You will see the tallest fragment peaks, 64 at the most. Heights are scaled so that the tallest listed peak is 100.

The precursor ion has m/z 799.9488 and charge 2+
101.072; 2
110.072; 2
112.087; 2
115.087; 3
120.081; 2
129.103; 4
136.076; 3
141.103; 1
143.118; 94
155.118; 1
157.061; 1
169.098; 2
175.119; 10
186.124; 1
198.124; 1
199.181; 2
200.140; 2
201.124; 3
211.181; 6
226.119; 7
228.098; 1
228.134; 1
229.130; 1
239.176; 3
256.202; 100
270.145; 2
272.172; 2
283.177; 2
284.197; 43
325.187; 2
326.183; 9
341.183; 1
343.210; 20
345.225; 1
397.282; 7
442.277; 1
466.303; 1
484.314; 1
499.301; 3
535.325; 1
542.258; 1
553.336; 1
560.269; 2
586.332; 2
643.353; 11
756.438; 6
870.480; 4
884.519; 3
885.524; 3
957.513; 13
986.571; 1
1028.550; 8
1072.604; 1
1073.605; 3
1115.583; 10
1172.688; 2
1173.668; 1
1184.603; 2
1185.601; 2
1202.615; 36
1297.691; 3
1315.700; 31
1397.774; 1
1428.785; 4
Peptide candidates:
* [+57.0215]-LLISSASNLGSGVPAR [0.85]
PTMs: carbamidomethylation on the N-terminus
Calculated mass: 1597.8788 Da
Explained intensity: 87%
Source protein: Ig-like domain-containing protein (F6TED1)
Location: 76-91
Species: Equus caballus
Neutral mass: 1597.883 Da
Residues the ladder does not order: P14-A15
Fragment annotation:
| m/z | ion |
|---|---|
| 256.202 | a2 |
| 143.118 | a1 |
| 284.197 | b2 |
| 1202.615 | y13 |
| 1315.700 | y14 |
| 343.210 | y3 |
| 957.513 | y10 |
| 643.353 | y7 |
| 175.119 | y1 |
| 1115.583 | y12 |
| 326.183 | y3-NH3 |
| 1028.550 | y11 |
| 397.282 | b3 |
| 756.438 | y8 |
| 870.480 | y9 |
| 1428.785 | y15 |
| 1297.691 | y14-H2O |
| 499.301 | y5 |
| 201.124 | internal-IS |
| 586.332 | y6 |
| 1185.601 | y13-H2O 13C |
| 200.140 | internal-NL-CO |
| 1184.603 | y13-H2O |
| 112.087 | immonium R-NH3 |
| 325.187 | internal-GVPA |
| 169.098 | internal-PA |
| 484.314 | b4 |
| 442.277 | y4 |
| 341.183 | internal-SGVP |
| 229.130 | y2-NH3 |
| 466.303 | b4-H2O |
| 228.134 | internal-NL |
| 141.103 | internal-PA-CO |
| 553.336 | b5-H2O |

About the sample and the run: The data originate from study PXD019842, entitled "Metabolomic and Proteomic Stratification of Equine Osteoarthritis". Organism of origin: Equus caballus. Digest: trypsin. Acquired on Q Exactive.